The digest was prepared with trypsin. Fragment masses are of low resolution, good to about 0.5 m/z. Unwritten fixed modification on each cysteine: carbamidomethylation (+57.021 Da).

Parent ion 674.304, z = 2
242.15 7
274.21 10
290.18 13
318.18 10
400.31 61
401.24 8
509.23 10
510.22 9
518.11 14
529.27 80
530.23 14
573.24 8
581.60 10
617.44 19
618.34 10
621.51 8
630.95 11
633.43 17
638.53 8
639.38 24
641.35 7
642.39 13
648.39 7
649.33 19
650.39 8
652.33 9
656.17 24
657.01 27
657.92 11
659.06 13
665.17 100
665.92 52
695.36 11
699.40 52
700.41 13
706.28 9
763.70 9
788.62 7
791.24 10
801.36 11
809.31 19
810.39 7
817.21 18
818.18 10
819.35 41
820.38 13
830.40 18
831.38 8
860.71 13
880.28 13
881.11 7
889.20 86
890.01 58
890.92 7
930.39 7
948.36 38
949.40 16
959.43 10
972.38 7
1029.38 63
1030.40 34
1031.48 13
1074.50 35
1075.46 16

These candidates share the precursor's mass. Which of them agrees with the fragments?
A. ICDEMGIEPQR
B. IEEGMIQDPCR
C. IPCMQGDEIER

Select A (ICDEMGIEPQR).

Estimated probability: 99%
Annotated peaks:
  274.21 b2
  400.31 y3
  401.24 y3 iso1
  518.11 b4
  529.27 y4
  530.23 y4 iso1
  642.39 y5
  649.33 b5
  650.39 b5 iso1
  665.17 prec-18(2+)
  699.40 y6
  700.41 y6 iso1
  706.28 b6
  801.36 b7-18
  819.35 b7
  820.38 b7 iso1
  830.40 y7
  831.38 y7 iso1
  930.39 b8-18
  948.36 b8
  949.40 b8 iso1
  959.43 y8
  1074.50 y9
  1075.46 y9 iso1